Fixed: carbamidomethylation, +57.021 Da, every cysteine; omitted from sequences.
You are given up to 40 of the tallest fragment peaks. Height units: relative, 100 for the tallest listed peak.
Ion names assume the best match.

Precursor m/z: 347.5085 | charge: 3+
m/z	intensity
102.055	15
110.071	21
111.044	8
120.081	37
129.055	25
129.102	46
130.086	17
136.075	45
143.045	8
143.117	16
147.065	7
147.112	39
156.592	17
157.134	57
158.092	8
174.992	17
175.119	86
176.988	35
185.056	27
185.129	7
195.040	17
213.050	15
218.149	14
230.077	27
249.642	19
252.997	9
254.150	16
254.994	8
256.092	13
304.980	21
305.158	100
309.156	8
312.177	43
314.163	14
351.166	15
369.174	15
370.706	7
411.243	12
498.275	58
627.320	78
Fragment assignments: 102.055 [immonium E] | 110.071 [immonium H] | 156.592 [y2++] | 157.134 [internal AI-CO] | 158.092 [y1-NH3] | 175.119 [y1] | 185.129 [internal AI] | 213.050 [b2-NH3] | 230.077 [b2] | 249.642 [y4++] | 305.158 [y5-H2O++] | 312.177 [y2] | 314.163 [y5++] | 370.706 [y6++] | 411.243 [y3] | 498.275 [y4] | 627.320 [y5]
Candidates:
1) DNAIESVHR (very strong)
Formula: C42H69N15O16
Monoisotopic mass: 1039.5047 Da
Error: -1.0 ppm
Intensity explained: 56%
Cleavages seen: 7 of 8
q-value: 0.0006
Protein match: Probable glutamate--tRNA ligase, cytoplasmic (gluS, Q54KB8)
Organism: Dictyostelium discoideum
Precursor neutral mass: 1039.504 Da
Residues the ladder does not order: D1-N2

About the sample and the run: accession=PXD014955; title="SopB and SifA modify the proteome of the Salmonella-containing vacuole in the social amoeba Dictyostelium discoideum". Species listed for the study: Dictyostelium discoideum and Salmonella enterica subsp. enterica serovar Typhimurium str. 14028S. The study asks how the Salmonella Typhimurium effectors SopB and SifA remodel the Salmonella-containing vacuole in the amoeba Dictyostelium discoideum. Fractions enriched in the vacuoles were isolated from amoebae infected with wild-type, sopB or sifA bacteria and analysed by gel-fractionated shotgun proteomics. The sample: fraction: gel slice 4. Proteins were proteolysed with trypsin. Note that the data were acquired on Q Exactive with HCD fragmentation.